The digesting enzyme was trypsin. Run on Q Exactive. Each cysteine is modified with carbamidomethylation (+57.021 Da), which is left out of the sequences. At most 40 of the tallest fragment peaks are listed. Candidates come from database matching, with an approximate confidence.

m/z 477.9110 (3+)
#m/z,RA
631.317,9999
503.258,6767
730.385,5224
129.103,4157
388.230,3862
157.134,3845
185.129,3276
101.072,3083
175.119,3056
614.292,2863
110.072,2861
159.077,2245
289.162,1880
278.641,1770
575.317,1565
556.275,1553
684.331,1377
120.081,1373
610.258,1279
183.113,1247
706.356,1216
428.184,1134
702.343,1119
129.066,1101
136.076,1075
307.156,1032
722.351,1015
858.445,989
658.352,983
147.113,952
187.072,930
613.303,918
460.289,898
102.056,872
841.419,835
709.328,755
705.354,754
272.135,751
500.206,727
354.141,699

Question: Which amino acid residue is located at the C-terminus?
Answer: R, arginine.

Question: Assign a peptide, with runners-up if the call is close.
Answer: {"IASGSGTQVQDVNR": "99%"}

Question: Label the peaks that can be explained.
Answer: y5 = 631.317 | y4 = 503.258 | y6 = 730.385 | y3 = 388.230 | a2 = 157.134 | b2 = 185.129 | immonium Q = 101.072 | y1 = 175.119 | y5-NH3 = 614.292 | int(AS) = 159.077 | y2 = 289.162 | b7-H2O = 556.275 | b8-H2O = 684.331 | b8 = 702.343 | y5-H2O++ = 307.156 | y7 = 858.445 | y5-H2O = 613.303 | y7-NH3 = 841.419 | y2-NH3 = 272.135

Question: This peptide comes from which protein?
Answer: Signal recognition particle protein (ffh, A0A6L9JQY5), residues 402 to 415.

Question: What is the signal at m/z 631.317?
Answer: You are looking at y5 at m/z 631.317, which corresponds to the last 5 residues (QDVNR), charge 1+.

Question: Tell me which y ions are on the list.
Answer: y1, y2, y3, y4, y5, y6 and y7.